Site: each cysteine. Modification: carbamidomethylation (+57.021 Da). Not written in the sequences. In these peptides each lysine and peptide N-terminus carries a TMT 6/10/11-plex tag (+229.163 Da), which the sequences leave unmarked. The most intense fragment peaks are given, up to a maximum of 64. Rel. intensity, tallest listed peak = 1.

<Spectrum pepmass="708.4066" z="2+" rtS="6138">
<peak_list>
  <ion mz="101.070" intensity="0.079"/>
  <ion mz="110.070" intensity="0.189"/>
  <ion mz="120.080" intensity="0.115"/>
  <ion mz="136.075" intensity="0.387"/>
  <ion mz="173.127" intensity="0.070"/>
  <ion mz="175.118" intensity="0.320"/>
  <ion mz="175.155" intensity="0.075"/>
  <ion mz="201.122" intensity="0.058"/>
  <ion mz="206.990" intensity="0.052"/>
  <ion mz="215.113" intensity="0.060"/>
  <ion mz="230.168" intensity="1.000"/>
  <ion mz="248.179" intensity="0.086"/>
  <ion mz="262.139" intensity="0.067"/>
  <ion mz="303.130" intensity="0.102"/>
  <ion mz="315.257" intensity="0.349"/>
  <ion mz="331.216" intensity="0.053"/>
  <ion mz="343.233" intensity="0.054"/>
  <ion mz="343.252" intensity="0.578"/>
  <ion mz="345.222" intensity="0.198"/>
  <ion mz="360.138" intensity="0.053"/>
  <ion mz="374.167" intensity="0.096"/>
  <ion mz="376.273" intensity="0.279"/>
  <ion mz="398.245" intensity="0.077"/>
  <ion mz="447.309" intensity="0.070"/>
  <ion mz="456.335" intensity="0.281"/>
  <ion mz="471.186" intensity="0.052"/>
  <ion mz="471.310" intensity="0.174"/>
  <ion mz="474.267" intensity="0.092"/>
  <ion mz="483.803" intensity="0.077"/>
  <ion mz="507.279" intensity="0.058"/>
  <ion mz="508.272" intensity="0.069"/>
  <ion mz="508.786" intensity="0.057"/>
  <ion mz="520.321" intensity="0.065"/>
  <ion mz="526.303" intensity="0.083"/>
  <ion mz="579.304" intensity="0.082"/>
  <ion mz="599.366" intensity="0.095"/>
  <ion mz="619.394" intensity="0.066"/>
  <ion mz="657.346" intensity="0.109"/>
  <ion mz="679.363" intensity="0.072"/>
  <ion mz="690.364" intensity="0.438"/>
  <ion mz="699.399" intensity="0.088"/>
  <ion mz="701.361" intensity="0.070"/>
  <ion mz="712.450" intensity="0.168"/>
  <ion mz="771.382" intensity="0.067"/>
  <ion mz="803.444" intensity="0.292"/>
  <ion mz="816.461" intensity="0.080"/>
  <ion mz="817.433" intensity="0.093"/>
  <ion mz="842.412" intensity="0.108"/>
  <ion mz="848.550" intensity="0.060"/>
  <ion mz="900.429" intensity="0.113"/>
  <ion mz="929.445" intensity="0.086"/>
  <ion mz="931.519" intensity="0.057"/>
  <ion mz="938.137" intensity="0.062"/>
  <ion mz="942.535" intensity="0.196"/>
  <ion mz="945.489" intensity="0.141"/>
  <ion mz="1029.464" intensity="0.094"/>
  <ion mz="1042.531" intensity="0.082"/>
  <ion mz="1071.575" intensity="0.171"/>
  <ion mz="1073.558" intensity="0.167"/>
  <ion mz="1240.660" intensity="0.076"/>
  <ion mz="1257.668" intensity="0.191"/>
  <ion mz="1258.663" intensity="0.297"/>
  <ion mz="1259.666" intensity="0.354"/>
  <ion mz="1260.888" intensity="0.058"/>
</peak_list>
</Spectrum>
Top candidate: IQQLTEEIGR
ID confidence: 99%
Molecular formula: C58[13C]4H107N16[15N]O20 | Calculated monoisotopic mass: 1414.7983 Da | Precursor mass error: +0.3 ppm | Matched intensity: 42% | Bond coverage: 7 of 9 | Measured neutral mass: 1414.799 Da
Annotation:
Q immonium 101.07
y1 175.12
y2-17 215.11
intact tag 230.17
a1 315.26
b1 343.25
y3 345.22
TEE internal 360.14
b2 471.31
y4 474.27
b3 599.37
prec-18(2+) 699.40
b4 712.45
y7 817.43
b6 942.54
y8 945.49
b7 1071.58
y9 1073.56

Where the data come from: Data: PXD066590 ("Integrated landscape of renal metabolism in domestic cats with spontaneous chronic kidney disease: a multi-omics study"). Source species: Felis catus. Protease: trypsin. For these measurements the instrument was Orbitrap Fusion Lumos.